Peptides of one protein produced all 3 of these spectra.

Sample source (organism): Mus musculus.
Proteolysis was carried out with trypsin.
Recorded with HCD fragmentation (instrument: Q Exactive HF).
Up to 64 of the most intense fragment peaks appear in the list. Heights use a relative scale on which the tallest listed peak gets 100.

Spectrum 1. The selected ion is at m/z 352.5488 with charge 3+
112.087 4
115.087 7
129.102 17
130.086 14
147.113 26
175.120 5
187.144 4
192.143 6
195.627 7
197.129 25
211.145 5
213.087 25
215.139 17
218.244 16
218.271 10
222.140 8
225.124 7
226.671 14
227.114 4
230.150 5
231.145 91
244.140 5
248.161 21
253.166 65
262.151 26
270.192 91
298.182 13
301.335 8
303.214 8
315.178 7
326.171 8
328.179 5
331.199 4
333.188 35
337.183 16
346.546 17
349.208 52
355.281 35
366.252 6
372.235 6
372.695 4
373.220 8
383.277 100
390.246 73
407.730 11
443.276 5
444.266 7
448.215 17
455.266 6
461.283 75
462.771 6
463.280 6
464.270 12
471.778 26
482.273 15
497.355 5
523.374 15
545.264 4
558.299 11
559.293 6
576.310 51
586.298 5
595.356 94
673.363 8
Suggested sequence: LRLPDASRK
Confidence in the match: 99%
Other possibilities: nothing close
Assignments: b3 (383.277), b5 (595.356), y4^2+ (231.145), b2 (270.192), y4 (461.283), y3 (390.246), b2-NH3 (253.166), y5 (576.310), a3 (355.281), y1 (147.113), y8^2+ (471.778), int PD (213.087), y1-H2O (129.102), p-H2O^3+ (346.546), y6^2+ (337.183), int RLPD (482.273), y1-NH3 (130.086), b5^2+ (298.182), y5-H2O (558.299), y4-H2O^2+ (222.140), y6 (673.363), int LPD (326.171), y3-NH3 (373.220), y2 (303.214), int ASR (315.178), y6^3+ (225.124), y3^2+ (195.627), b3-NH3 (366.252), y8-H2O^2+ (462.771), b3^2+ (192.143), b8^2+ (455.266), y3-H2O (372.235), int LP (211.145), y4-H2O (443.276), int SR (244.140), y6-H2O^2+ (328.179), imm R-NH3 (112.087)

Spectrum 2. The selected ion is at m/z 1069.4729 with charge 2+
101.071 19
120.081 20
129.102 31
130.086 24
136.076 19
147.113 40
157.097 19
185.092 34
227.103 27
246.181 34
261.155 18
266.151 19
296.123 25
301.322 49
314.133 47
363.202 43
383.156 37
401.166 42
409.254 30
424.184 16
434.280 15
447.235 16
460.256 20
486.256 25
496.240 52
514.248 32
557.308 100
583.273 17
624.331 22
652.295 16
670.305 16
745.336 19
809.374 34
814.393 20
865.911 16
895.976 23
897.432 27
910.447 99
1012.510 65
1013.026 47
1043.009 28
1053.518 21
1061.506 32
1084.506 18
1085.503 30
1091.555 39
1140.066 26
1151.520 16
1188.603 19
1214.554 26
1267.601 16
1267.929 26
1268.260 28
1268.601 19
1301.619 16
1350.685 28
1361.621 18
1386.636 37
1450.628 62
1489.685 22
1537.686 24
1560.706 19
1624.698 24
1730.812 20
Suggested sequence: SPESLSSPAMEDLAM[+15.9949]EWGGK
Confidence in the match: 90%
Other possibilities: SPESLSSPAM[+15.9949]EDLAMEWGGK (10%)
Assignments for the leading candidate: y13 (1450.628), b5-H2O (496.240), b3 (314.133), b4 (401.166), y1 (147.113), b4-H2O (383.156), y13-CH4SO (1386.636), b2 (185.092), b5 (514.248), y1-H2O (129.102), a5 (486.256), b3-H2O (296.123), y14 (1537.686), y15 (1624.698), y1-NH3 (130.086), y15-CH4SO (1560.706), a2 (157.097), y3 (261.155), b6-H2O (583.273), y4 (447.235), b7-H2O (670.305)
Likely interfering peptide: DCPSGRLNLEEFQQLYVK (2+, m/z 1070.03): y2 (246.181), b10 (1085.503), b11 (1214.554), b12 (1361.621), b15 (1730.812)

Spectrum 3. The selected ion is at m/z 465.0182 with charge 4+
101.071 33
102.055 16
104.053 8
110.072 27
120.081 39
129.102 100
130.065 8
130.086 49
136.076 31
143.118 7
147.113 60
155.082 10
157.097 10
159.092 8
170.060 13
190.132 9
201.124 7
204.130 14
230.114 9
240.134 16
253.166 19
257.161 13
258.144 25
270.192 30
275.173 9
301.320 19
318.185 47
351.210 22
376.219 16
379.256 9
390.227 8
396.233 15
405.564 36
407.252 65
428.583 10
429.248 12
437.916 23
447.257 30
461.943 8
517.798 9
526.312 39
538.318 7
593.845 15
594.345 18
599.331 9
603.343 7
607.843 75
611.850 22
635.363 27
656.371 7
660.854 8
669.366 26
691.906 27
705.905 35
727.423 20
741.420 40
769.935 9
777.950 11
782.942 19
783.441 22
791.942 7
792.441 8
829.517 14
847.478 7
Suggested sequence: LRHLDFLRYPVATQK
Confidence in the match: 99%
Other possibilities: nothing close
Assignments: y1-H2O (129.102), b9^2+ (607.843), b3 (407.252), y1 (147.113), y1-NH3 (130.086), b5^2+ (318.185), b12^2+ (741.420), b8^2+ (526.312), imm F (120.081), b9^3+ (405.564), b11^2+ (705.905), imm Q (101.071), imm Y (136.076), y4 (447.257), b2 (270.192), b5 (635.363), imm H (110.072), y11^2+ (669.366), y2-NH3 (258.144), b10^3+ (437.916), b13-H2O^2+ isotope (783.441), b8^3+ (351.210), y10^2+ (611.850), b13-H2O^2+ (782.942), b2-NH3 (253.166), y3 (376.219), b3^2+ (204.130), y2-H2O (257.161), y4-H2O (429.248), b8-NH3^2+ (517.798), y2 (275.173), int TQ (230.114), b9-NH3^2+ (599.331), a3 (379.256), y11-NH3^2+ (660.854), b3-NH3 (390.227), b13^2+ isotope (792.441), b10^2+ (656.371), y9^2+ (538.318), b13^2+ (791.942), y10-NH3^2+ (603.343)

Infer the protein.
Microtubule-associated protein 1A (Map1a, Q9QYR6).